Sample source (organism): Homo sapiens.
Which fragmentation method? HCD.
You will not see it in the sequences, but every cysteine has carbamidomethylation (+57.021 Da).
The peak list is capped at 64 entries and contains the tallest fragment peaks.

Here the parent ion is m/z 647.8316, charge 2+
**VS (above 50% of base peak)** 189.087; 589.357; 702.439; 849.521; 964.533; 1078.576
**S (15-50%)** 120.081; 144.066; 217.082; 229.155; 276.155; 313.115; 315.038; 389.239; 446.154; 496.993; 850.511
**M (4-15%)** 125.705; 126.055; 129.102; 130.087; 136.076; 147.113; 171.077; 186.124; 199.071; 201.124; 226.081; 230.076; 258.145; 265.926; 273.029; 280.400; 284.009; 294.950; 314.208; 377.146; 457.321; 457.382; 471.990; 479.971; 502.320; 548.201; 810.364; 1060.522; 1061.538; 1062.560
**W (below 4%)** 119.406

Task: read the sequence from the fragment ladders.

The neutral mass is 1293.649 Da for the 2+ precursor at m/z 647.8316.

y ions, from the C-terminus, starting at water plus a proton (19.018):
y1 147.113: +128.095 = K
y2 276.155: +129.042 = E
y3 389.239: +113.084 = L/I
y4 502.320: +113.081 = L/I
y5 589.357: +87.037 = S
y6 702.439: +113.082 = L/I
y8 964.533: +262.094 = a gap that may be D + F, or M + M (this step gives no order)
y9 1078.576: +114.043 = N
From the end of the y ladder to the whole peptide (MH+): 216.08 = a gap that may be D + T, or E + S (this step gives no order)

Take a proton (1.007) as the start and read the b series from the N-terminus:
b2 217.082: +216.075 = a gap that may be D + T, or E + S (this step gives no order)
b4 446.154: +229.072 = a gap that may be D + N (this step gives no order)

Given the precursor mass, the b ion at 446.154 and the y ion at 964.533 break bonds that are 115.02 apart: D
Given the precursor mass, the b ion at 446.154 and the y ion at 702.439 break bonds that are 147.07 apart: F

Together the steps give [216.075]NDFLSLLEK, with each open stretch written as its mass. L stands for leucine or isoleucine, which have the same mass.

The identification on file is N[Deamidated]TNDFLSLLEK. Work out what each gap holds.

Gap 216.075 -> N[Deamidated]T (216.075)
Calculated mass 1293.645 Da; observed 1293.649 Da.

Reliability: 99%
Marked peaks: [(120.081, "Imm-F"), (129.102, "y1-H2O"), (130.087, "y1-NH3"), (147.113, "y1"), (189.087, "a2"), (199.071, "b2-H2O"), (201.124, "int(LS)"), (217.082, "b2"), (230.076, "int(ND)"), (258.145, "y2-H2O"), (276.155, "y2"), (313.115, "b3-H2O"), (314.208, "int(LSL)"), (377.146, "int(NDF)"), (389.239, "y3"), (446.154, "b4"), (502.320, "y4"), (589.357, "y5"), (702.439, "y6"), (964.533, "y8"), (1078.576, "y9")]